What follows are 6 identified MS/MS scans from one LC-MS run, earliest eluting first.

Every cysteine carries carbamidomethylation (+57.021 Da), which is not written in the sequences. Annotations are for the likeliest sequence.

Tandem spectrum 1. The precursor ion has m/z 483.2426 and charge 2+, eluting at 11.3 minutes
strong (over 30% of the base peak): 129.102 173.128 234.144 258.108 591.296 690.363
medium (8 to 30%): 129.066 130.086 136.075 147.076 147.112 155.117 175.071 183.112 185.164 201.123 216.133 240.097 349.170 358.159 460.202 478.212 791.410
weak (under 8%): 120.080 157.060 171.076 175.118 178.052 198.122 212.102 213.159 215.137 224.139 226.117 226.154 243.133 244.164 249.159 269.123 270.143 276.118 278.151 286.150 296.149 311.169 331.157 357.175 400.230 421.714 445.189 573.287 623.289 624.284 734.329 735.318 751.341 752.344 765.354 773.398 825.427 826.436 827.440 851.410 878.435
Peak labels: 147.112 is y1 +K | 234.144 is y2 +S | 349.170 is y3 +D | 478.212 is y4 +E | 591.296 is y5 +L | 296.149 is y5 2+ | 690.363 is y6 +V | 791.410 is y7 +T | 878.435 is y8 +S | 175.071 is b2 +SS | 276.118 is b3 +T | 129.102 is y1-H2O | 130.086 is y1-NH3 | 216.133 is y2-H2O | 331.157 is y3-H2O | 460.202 is y4-H2O | 573.287 is y5-H2O | 773.398 is y7-H2O | 157.060 is b2-H2O | 258.108 is b3-H2O | 357.175 is b4-H2O | 147.076 is a2 | 173.128 is int. TV-CO | 183.112 is int. TV-H2O | 185.164 is int. VL-CO | 201.123 is int. TV | 213.159 is int. VL | 215.137 is int. LE-CO | 243.133 is int. LE | 358.159 is int. LED | 445.189 is int. LEDS
Suggested sequence: SSTVLEDSK - near certain
Protein match: Serum amyloid A-4 protein (SAA4, P35542)
Residues whose order the peaks leave open: none

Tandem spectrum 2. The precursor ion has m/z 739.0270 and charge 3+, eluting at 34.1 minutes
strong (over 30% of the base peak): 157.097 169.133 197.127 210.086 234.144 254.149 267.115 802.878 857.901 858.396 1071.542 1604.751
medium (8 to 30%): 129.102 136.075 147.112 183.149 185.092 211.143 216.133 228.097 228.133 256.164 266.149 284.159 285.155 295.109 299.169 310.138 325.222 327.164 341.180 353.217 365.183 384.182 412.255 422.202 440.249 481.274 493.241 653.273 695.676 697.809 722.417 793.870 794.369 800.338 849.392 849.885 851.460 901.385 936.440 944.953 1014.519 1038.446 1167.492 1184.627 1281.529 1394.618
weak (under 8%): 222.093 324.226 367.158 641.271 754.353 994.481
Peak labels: 147.112 is y1 +K | 234.144 is y2 +S | 365.183 is y3 +M | 422.202 is y4 +G | 493.241 is y5 +A | 653.273 is y6 +C | 800.338 is y7 +F | 901.385 is y8 +T | 1038.446 is y9 +H | 1167.492 is y10 +E | 1281.529 is y11 +N | 641.271 is y11 2+ | 1394.618 is y12 +L | 697.809 is y12 2+ | 754.353 is y13 2+ +I | 1604.751 is y14 +P | 802.878 is y14 2+ | 944.953 is y17 2+ +GVQ | 994.481 is y18 2+ +V | 695.676 is y19 3+ +P | 228.097 is b2 +(+43.01)-SP | 327.164 is b3 +V | 384.182 is b4 +G | 129.102 is y1-H2O | 216.133 is y2-H2O | 793.870 is y14-H2O 2+ | 794.369 is y14-NH3 2+ | 857.901 is y15-H2O 2+ | 858.396 is y15-NH3 2+ | 936.440 is y17-NH3 2+ | 210.086 is b2-H2O | 299.169 is a3 | 157.097 is int. VG | 169.133 is int. PV-CO | 183.149 is int. PI-CO | 197.127 is int. PV | 211.143 is int. PI | 228.133 is int. VQ | 254.149 is int. PVG | 256.164 is int. VGV | 285.155 is int. GVQ | 324.226 is int. PIL | 353.217 is int. PVGV | 481.274 is int. PVGVQ
Suggested sequence: (+43.01)-SPVGVQPILNEHTFCAGMSK - very likely
Protein match: Haptoglobin (HP, P00738)
Residues whose order the peaks leave open: V5-Q6

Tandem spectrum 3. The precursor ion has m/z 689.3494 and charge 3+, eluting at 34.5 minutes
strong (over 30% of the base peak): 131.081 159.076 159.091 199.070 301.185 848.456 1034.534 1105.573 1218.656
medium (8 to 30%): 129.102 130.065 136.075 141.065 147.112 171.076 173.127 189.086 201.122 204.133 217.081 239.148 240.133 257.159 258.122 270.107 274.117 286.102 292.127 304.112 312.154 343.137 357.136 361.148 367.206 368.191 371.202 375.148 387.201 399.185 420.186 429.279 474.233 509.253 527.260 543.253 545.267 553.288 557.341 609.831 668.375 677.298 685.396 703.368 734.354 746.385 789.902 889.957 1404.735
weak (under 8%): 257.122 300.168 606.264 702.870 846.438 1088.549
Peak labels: 147.112 is y1 +K | 204.133 is y2 +G | 301.185 is y3 +P | 429.279 is y4 +K | 557.341 is y5 +Q | 685.396 is y6 +Q | 848.456 is y7 +Y | 1034.534 is y8 +W | 1105.573 is y9 +A | 553.288 is y9 2+ | 1218.656 is y10 +L | 609.831 is y10 2+ | 1404.735 is y11 +W | 702.870 is y11 2+ | 746.385 is y12 2+ +S | 789.902 is y13 2+ +S | 846.438 is y14 2+ +I | 889.957 is y15 2+ +S | 159.076 is b2 +AS | 375.148 is b4 +Q(+0.98)S | 129.102 is y1-H2O | 668.375 is y6-NH3 | 509.253 is y8-NH3 2+ | 1088.549 is y9-NH3 | 141.065 is b2-H2O | 270.107 is b3-H2O | 357.136 is b4-H2O | 131.081 is a2 | 173.127 is int. SI-CO | 189.086 is int. SQ(+0.98)-CO | 199.070 is int. SQ(+0.98)-H2O | 201.122 is int. SI | 217.081 is int. SQ(+0.98) | 257.122 is int. QQ | 257.159 is int. QK | 258.122 is int. AW | 274.117 is int. SW | 286.102 is int. SQ(+0.98)S-H2O | 292.127 is int. YQ | 300.168 is int. WL | 304.112 is int. SQ(+0.98)S | 343.137 is int. SSW-H2O | 361.148 is int. SSW | 387.201 is int. SWL | 420.186 is int. YQQ | 474.233 is int. ISSW | 606.264 is int. WYQQ | 136.075 is imm Y | 159.091 is imm W | 703.368 is y11 2+ isotope
Suggested sequence: ASQ(+0.98)SISSWLAWYQQKPGK - near certain
Protein match: Immunoglobulin kappa variable 1-5 (IGKV1-5, P01602)
Residues whose order the peaks leave open: A1-S2

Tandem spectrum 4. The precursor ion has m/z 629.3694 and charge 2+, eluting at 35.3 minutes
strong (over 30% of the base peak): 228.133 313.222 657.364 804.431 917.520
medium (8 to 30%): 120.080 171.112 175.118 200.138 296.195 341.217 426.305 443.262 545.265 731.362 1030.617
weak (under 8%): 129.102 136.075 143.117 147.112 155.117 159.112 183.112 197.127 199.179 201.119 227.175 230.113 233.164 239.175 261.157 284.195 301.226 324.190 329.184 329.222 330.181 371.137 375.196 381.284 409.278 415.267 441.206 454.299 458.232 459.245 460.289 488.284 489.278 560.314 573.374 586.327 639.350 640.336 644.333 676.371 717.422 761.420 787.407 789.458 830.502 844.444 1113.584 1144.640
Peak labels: 175.118 is y1 +R | 489.278 is y4 +SNL | 560.314 is y5 +A | 657.364 is y6 +P | 329.184 is y6 2+ | 804.431 is y7 +F | 917.520 is y8 +L | 1144.640 is y11 +GGL | 171.112 is b2 +LG | 228.133 is b3 +G | 341.217 is b4 +L | 454.299 is b5 +L | 639.350 is y6-H2O | 640.336 is y6-NH3 | 787.407 is y7-NH3 | 143.117 is a2 | 200.138 is a3 | 313.222 is a4 | 426.305 is a5 | 199.179 is int. LL-CO | 227.175 is int. LL | 233.164 is int. LF-CO | 261.157 is int. LF | 284.195 is int. GLL | 120.080 is imm F
Suggested sequence: LGGLLFPASNLR - near certain
Protein match: Sex hormone-binding globulin (SHBG, P04278)
Residues whose order the peaks leave open: S9-L11

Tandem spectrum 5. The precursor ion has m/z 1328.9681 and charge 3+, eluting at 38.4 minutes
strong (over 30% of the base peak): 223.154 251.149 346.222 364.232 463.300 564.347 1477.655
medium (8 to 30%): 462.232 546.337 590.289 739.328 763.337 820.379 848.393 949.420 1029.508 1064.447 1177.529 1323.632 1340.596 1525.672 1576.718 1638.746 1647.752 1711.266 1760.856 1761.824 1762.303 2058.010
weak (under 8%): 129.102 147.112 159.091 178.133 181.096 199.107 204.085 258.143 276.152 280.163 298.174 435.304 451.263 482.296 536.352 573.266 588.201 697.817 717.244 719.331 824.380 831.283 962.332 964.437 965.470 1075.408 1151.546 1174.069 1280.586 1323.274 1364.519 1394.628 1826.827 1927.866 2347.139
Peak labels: 147.112 is y1 +K | 276.152 is y2 +E | 462.232 is y3 +W | 590.289 is y4 +Q | 719.331 is y5 +E | 820.379 is y6 +T | 949.420 is y7 +E | 1064.447 is y8 +D | 1177.529 is y9 +L | 1340.596 is y10 +Y | 1477.655 is y11 +H | 739.328 is y11 2+ | 1576.718 is y12 +V | 1647.752 is y13 +A | 824.380 is y13 2+ | 1760.856 is y14 +I | 2058.010 is y17 +PTV | 1029.508 is y17 2+ | 1174.069 is y20 2+ +GMT | 1711.266 is y30 2+ | 251.149 is b2 +HL | 364.232 is b3 +I | 463.300 is b4 +V | 564.347 is b5 +T | 1151.546 is b11 | 1280.586 is b12 +Q(+0.98) | 1394.628 is b13 +N | 697.817 is b13 2+ | 1525.672 is b14 +M | 763.337 is b14 2+ | 1638.746 is b15 +I | 848.393 is b16 2+ +G | 1826.827 is b17 +M | 1927.866 is b18 +T | 964.437 is b18 2+ | 1762.303 is b32 2+ | 129.102 is y1-H2O | 258.143 is y2-H2O | 573.266 is y4-NH3 | 346.222 is b3-H2O | 546.337 is b5-H2O | 223.154 is a2 | 435.304 is a4 | 536.352 is a5 | 1323.274 is precursor-NH3 3+ | 181.096 is int. TP-H2O | 199.107 is int. TP | 280.163 is int. VTP-H2O | 298.174 is int. VTP | 482.296 is int. PTVIA | 588.201 is int. PSGCGE | 159.091 is imm W
Suggested sequence: HLIVTPSGCGEQ(+0.98)NMIGMTPTVIAVHYLDETEQWEK - very likely; else HLIVTPSGCGEQN(+0.98)MIGMTPTVIAVHYLDETEQWEK - long shot
Protein match: Complement C3 (C3, P01024)
Residues whose order the peaks leave open: H1-L2, P6-E11, P19-V21

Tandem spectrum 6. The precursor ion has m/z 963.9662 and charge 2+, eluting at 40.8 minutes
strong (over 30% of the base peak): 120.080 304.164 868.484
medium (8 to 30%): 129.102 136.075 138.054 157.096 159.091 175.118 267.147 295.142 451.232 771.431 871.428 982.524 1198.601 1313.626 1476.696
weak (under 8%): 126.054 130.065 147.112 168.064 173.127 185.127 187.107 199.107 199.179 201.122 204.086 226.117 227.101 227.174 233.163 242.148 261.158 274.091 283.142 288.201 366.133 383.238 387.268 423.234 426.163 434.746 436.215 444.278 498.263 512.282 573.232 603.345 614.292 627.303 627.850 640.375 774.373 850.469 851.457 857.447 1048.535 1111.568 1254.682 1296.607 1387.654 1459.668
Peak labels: 175.118 is y1 +R | 288.201 is y2 +L | 387.268 is y3 +V | 603.345 is y5 +SE | 771.431 is y7 +PA | 868.484 is y8 +P | 434.746 is y8 2+ | 982.524 is y9 +N | 1111.568 is y10 +E | 1198.601 is y11 +S | 1313.626 is y12 +D | 1476.696 is y13 +Y | 157.096 is b1 +(+43.01)-I | 304.164 is b2 +F | 451.232 is b3 +F | 614.292 is b4 +Y | 850.469 is y8-H2O | 851.457 is y8-NH3 | 1296.607 is y12-NH3 | 1459.668 is y13-NH3 | 129.102 is a1 | 423.234 is a3 | 267.147 is int. FF-CO | 295.142 is int. FF | 426.163 is int. FYD | 573.232 is int. FFYD | 120.080 is imm F | 136.075 is imm Y
Suggested sequence: (+43.01)-IFFYDSENPPASEVLR - very likely
Protein match: Serum paraoxonase/arylesterase 1 (PON1, P27169)
Residues whose order the peaks leave open: P10-A11, S12-E13

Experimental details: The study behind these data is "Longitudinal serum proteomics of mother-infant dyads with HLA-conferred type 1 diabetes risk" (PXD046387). The biological material was derived from Homo sapiens. Experimental condition: material: serum; clinical group: HLA-conferred type 1 diabetes risk; time: time of delivery. Proteins were subjected to digestion with trypsin. MS/MS on Q Exactive HF, fragmentation by HCD.